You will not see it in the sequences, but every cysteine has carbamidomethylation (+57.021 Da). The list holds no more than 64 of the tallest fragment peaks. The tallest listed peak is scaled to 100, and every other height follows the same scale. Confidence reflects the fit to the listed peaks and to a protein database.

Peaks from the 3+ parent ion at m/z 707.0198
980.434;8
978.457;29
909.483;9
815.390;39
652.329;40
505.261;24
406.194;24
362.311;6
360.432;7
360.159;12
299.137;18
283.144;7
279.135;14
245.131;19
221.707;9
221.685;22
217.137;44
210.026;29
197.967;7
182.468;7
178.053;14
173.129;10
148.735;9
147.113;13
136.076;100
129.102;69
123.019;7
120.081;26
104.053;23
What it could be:
  MLDVKPADGTLYYFVGSDK (highly likely)
Modified residues: none | Mass error: +1.5 ppm | Matched intensity: 72% | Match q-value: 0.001 | Precursor neutral mass: 2118.038 Da
Matched peaks: immonium M = 104.05 | immonium F = 120.08 | y1-H2O = 129.10 | immonium Y = 136.08 | y1 = 147.11 | a2 = 217.14 | b2 = 245.13 | b3 = 360.16 | y4 = 406.19 | y5 = 505.26 | y6 = 652.33 | y7 = 815.39 | y8 = 978.46

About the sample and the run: The enzyme used for digestion was trypsin. Instrument | Orbitrap Fusion. These are deconvoluted peaks, so an ion of higher charge, the precursor included, can appear at its 1+ m/z.